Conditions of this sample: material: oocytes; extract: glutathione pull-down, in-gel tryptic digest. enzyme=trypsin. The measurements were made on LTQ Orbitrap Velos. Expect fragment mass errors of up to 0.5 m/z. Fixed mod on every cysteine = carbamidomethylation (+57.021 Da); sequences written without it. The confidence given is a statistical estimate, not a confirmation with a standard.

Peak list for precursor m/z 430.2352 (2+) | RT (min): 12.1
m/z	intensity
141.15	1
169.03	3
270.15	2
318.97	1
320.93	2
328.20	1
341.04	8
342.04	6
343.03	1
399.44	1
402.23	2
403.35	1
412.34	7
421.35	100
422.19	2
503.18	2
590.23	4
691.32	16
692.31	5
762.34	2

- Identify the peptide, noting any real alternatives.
  PATSTLNR
Certainty: 90%
Also possible: [Acetyl]-VKAETNR, 5%

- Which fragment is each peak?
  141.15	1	unassigned
169.03	3	b2
270.15	2	unassigned
318.97	1	unassigned
320.93	2	unassigned
328.20	1	unassigned
341.04	8	unassigned
342.04	6	unassigned
343.03	1	unassigned
399.44	1	unassigned
402.23	2	y3
403.35	1	unassigned
412.34	7	unassigned
421.35	100	precursor-18(2+)
422.19	2	unassigned
503.18	2	unassigned
590.23	4	y5
691.32	16	y6
692.31	5	y6 M+1
762.34	2	y7

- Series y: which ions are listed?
  y3, y5, y6 and y7.

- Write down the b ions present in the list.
  b2.

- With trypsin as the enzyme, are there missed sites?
  None present.

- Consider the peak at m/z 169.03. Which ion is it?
  Peak m/z 169.03 -> b2: the first 2 residues (PA), charge 1+.